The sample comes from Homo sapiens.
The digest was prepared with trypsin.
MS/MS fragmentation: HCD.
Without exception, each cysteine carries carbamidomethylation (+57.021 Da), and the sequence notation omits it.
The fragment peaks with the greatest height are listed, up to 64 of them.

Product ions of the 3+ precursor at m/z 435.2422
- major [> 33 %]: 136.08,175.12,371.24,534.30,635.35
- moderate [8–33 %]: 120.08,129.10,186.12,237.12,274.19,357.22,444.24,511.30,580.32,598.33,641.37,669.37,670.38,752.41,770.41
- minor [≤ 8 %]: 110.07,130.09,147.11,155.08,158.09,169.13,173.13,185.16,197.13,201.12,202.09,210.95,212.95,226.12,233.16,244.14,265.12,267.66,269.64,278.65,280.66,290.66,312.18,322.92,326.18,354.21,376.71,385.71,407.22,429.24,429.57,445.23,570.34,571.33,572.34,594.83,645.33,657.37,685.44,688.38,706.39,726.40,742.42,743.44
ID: SRLPGSATYPVR
Estimated probability: 0.99
Close rivals: none found
Formula: C57H94N18O17 | Monoisotopic mass: 1302.7044 Da | Mass error: +0.3 ppm | Matched intensity: 75% | Bond coverage: 9 of 11 | From protein: Suppressor of cytokine signaling 6 (SOCS6, O14544) | Neutral mass: 1302.705 Da | Order not fixed by the main ion series: S1-R2, P4-G5
Ion assignments: 136.08 Imm-Y; 155.08 PG internal; 158.09 y1-NH3+; 169.13 PV-CO internal; 175.12 y1+; 186.12 y3++; 197.13 PV internal; 237.12 TY-CO internal; 244.14 b2+; 265.12 TY internal; 267.66 y4++; 274.19 y2+; 290.66 b6-H2O++; 326.18 b7-H2O++; 354.21 y3-NH3+; 357.22 b3+; 371.24 y3+; 376.71 b8-H2O++; 385.71 b8++; 429.24 parent-H2O+++; 429.57 parent-H2O+++ iso1; 511.30 b5+; 534.30 y4+; 570.34 a6+; 580.32 b6-H2O+; 598.33 b6+; 635.35 y5+; 641.37 a7+; 669.37 b7+; 688.38 y6-H2O+; 706.39 y6+; 742.42 a8+; 752.41 b8-H2O+; 770.41 b8+